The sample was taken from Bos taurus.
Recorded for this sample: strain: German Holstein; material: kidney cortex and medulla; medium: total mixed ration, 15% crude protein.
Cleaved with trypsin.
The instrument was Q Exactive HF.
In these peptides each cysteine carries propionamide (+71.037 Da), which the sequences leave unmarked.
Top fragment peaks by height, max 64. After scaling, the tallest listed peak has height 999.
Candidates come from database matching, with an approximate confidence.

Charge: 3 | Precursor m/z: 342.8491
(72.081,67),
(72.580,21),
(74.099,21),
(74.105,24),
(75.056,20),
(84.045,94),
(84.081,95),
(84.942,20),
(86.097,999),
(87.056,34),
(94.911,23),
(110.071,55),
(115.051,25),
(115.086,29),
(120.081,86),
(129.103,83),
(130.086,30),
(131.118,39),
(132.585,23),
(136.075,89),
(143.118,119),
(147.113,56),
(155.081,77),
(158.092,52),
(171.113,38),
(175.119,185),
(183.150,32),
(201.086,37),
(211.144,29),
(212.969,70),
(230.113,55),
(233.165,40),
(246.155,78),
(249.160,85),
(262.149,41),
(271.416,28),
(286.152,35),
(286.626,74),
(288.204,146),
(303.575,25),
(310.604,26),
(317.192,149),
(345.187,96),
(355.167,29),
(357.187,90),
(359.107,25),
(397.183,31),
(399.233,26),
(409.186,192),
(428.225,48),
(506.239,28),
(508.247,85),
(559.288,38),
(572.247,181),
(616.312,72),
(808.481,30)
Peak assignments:
| m/z | ion |
|---|---|
| 175.119 | y1 +R |
| 246.155 | y2 +A |
| 317.192 | y3 +A |
| 559.288 | y6 +GGQ |
| 616.312 | y7 +G |
| 357.187 | y8^2 +P |
| 201.086 | b2 +EA |
| 158.092 | y1-NH3 |
| 428.225 | y4-NH3 |
| 87.056 | int(GG-CO) |
| 115.051 | int(GG) |
| 155.081 | int(PG) |
| 183.150 | int(LP-CO) |
| 211.144 | int(LP) |
| 397.183 | int(PGGGQ) |
| 84.045 | imm E-H2O |
| 86.097 | imm L/I |
Peptide: EALPGGGQAAR
Confidence: very high
PTMs: none
Molecular formula: C42H71N15O15
Calculated mass: 1025.5254 Da
Mass error: +0.1 ppm
Backbone bonds with an ion: 7 of 10
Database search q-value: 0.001